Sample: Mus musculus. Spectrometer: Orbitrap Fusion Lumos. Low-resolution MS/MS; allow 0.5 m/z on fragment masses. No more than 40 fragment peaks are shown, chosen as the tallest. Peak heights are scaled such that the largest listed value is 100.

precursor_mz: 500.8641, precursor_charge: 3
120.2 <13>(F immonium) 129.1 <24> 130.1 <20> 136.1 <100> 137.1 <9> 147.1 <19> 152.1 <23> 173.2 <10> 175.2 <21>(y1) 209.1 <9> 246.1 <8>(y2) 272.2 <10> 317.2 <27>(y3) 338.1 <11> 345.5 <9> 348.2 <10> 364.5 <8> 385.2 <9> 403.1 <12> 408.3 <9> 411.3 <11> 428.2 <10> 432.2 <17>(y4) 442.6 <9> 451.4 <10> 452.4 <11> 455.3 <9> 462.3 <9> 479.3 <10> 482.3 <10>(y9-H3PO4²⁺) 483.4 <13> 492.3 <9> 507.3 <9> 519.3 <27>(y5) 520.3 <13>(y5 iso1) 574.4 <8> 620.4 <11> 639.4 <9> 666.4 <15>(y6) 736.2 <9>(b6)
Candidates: {"KGSS[+79.9663]S[+79.9663]EVFSDAAR": 0.50, "KGS[+79.9663]SS[+79.9663]EVFSDAAR": 0.30, "KGS[+79.9663]S[+79.9663]SEVFSDAAR": 0.15}
The fragments leave the site open.
Protein: Rho GTPase-activating protein 21 (Arhgap21, Q6DFV3)
Species: Mus musculus
Measured neutral mass: 1499.570 Da